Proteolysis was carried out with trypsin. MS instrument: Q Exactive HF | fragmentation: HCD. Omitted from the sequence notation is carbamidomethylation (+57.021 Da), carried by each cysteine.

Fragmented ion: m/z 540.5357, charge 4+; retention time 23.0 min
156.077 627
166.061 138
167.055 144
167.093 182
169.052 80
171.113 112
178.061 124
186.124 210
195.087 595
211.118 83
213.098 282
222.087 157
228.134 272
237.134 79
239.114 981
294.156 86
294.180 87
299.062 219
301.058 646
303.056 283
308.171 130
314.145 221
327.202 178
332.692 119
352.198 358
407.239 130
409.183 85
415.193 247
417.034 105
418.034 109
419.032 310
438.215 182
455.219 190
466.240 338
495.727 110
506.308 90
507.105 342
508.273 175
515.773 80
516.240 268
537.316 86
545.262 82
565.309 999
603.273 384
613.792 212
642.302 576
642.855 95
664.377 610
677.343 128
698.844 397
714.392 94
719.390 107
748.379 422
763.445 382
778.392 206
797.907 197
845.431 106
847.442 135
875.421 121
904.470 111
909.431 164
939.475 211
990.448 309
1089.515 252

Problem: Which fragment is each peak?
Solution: y1 at 156.077 | y2 at 213.098 | y3 at 314.145 | y4 at 415.193 | y5 at 516.240 | y6 at 603.273 | y9 at 875.421 | y9^2+ at 438.215 | y10 at 990.448 | y10^2+ at 495.727 | y11 at 1089.515 | y11^2+ at 545.262 | y12^2+ at 613.792 | y13^2+ at 642.302 | y14^2+ at 698.844 | y15^2+ at 748.379 | y16^2+ at 797.907 | y17^2+ at 847.442 | y18^2+ at 904.470 | b2 at 239.114 | b3 at 352.198 | b4 at 466.240 | b5 at 565.309 | b6 at 664.377 | b6^2+ at 332.692 | b7 at 763.445 | b12^2+ at 642.855 | y2-18 at 195.087 | a2 at 211.118 | a5 at 537.316 | internal IG at 171.113 | internal GK at 186.124 | internal IN at 228.134 | internal HV at 237.134 | internal GHV at 294.156 | internal IGH at 308.171 | internal INV at 327.202 | internal VIGH at 407.239 | internal GHVD at 409.183

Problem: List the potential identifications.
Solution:
#1 THINVVVIGHVDSGKSTTTGH - 99%

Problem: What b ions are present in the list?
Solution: b2, b3, b4, b5, b6, b7 and b12.